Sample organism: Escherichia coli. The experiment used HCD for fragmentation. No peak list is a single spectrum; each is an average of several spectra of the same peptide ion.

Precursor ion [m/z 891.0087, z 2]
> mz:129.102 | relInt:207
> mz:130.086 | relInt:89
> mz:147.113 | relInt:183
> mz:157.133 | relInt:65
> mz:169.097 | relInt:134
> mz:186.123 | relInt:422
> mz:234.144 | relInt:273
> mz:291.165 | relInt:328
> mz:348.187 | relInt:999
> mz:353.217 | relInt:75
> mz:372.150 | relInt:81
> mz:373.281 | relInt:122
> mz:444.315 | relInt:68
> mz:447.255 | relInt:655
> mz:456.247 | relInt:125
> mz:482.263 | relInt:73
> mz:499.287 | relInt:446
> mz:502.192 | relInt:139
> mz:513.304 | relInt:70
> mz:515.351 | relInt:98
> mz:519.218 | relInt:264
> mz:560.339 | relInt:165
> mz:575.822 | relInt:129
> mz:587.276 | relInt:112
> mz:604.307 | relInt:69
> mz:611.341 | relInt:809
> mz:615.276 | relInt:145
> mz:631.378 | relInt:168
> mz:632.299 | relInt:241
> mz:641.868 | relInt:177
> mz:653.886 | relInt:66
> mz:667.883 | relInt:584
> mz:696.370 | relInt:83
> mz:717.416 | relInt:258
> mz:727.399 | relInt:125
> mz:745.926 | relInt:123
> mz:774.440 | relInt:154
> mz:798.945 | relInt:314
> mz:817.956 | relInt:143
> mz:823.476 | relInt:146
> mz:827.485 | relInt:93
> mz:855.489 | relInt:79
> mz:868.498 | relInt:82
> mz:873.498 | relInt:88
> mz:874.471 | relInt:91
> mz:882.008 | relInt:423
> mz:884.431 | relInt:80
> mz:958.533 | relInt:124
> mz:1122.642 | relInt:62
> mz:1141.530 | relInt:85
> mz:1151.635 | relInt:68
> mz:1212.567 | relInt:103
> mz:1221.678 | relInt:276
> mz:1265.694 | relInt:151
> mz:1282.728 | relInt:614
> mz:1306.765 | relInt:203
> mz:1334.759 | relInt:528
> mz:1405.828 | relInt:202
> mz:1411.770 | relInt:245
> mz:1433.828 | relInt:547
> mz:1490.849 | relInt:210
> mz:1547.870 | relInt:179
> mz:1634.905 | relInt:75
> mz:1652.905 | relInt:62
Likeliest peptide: ALK(cam)EPARPMVAIVGGSK
Confidence: 75%
Not ruled out: (cam)-ALKEPARPMVAIVGGSK [25%]
These differ only in where the modification sits.
Taxon: Escherichia coli
Peaks accounted for for the first candidate: {"147.113": "y1", "234.144": "y2", "291.165": "y3", "348.187": "y4", "447.255": "y5", "560.339": "y6", "631.378": "y7", "958.533": "y10", "1282.728": "y13", "641.868": "y13^2+", "1411.770": "y14", "798.945": "y15^2+", "855.489": "y16^2+", "499.287": "b4", "823.476": "b7", "575.822": "b10^2+", "1221.678": "b11", "611.341": "b11^2+", "1334.759": "b12", "667.883": "b12^2+", "1433.828": "b13", "717.416": "b13^2+", "1490.849": "b14", "745.926": "b14^2+", "1547.870": "b15", "774.440": "b15^2+", "1634.905": "b16", "817.956": "b16^2+", "129.102": "y1-H2O", "130.086": "y1-NH3", "1265.694": "y13-NH3", "353.217": "b3-NH3", "482.263": "b4-NH3", "157.133": "a2", "1306.765": "a12", "1405.828": "a13", "882.008": "p-H2O^2+", "169.097": "PA internal"}